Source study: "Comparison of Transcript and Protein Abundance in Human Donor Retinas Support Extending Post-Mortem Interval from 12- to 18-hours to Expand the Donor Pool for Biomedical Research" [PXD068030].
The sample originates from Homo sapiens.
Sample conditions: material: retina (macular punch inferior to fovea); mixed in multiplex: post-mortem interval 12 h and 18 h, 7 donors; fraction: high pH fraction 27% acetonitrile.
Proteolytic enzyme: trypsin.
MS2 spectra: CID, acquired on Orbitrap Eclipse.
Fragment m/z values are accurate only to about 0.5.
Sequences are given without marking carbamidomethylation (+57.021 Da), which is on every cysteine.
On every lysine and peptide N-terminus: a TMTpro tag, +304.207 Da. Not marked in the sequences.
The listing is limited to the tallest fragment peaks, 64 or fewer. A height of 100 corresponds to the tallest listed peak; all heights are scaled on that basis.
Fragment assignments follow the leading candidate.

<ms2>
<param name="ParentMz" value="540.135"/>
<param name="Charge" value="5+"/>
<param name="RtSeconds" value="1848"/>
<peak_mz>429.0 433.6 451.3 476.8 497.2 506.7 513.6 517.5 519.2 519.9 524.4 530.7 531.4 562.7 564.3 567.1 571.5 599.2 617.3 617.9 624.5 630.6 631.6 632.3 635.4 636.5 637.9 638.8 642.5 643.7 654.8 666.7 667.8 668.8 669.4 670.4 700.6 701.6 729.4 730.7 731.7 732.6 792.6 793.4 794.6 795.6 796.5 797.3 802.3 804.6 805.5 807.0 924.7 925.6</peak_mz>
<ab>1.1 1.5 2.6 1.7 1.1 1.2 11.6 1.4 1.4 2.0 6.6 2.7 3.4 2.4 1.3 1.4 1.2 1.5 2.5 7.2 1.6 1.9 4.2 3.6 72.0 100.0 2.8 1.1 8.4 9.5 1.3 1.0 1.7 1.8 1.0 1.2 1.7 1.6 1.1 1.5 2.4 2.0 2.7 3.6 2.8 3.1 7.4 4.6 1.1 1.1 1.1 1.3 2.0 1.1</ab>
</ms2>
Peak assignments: none
Sequence: no confident match